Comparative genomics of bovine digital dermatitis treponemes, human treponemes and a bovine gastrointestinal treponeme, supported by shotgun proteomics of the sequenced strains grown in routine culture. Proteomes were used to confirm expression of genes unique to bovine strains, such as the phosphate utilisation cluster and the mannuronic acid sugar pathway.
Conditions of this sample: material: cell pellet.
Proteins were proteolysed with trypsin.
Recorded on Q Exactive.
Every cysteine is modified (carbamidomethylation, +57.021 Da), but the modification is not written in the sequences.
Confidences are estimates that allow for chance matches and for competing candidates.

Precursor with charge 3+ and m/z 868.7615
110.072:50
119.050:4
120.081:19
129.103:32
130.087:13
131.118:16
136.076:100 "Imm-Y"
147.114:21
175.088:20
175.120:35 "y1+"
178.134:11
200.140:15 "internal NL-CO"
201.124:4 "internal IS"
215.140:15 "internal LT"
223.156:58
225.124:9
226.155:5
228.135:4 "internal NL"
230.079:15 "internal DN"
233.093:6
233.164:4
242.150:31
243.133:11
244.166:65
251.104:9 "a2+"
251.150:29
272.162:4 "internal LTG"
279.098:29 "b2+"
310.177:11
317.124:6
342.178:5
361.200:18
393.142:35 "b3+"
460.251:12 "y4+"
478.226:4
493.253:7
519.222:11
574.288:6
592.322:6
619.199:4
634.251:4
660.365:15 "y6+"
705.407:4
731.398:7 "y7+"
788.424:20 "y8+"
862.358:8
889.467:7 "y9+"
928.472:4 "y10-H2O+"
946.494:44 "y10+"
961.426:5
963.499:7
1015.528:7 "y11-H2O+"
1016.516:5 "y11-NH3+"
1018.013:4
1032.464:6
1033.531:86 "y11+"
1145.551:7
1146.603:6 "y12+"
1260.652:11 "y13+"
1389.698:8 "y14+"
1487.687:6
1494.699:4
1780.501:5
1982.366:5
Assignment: YDNLTGLYM[+15.9949]KENISGTGASIGLDR
Estimated confidence: secure
Runners-up: -
Chemical formula: C111H178N30O40S
Calculated mass: 2603.2537 Da
Backbone bonds with an ion: 13 of 23
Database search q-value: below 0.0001
Source protein: Histidine--tRNA ligase (hisS, A0AAE6M688)
Position in protein: 306-329
Measured neutral mass: 2603.263 Da
Probable second peptide in the scan: HIQNVLAVLDDCDPK, 2+, precursor 868.94. Ions: 147.114 (y1+), 244.166 (y2+), 251.150 (b2+), 493.253 (b4+), 519.222 (y4+), 592.322 (b5+), 634.251 (y5+), 705.407 (b6+), 862.358 (y7+), 961.426 (y8+), 1032.464 (y9+), 1145.551 (y10+)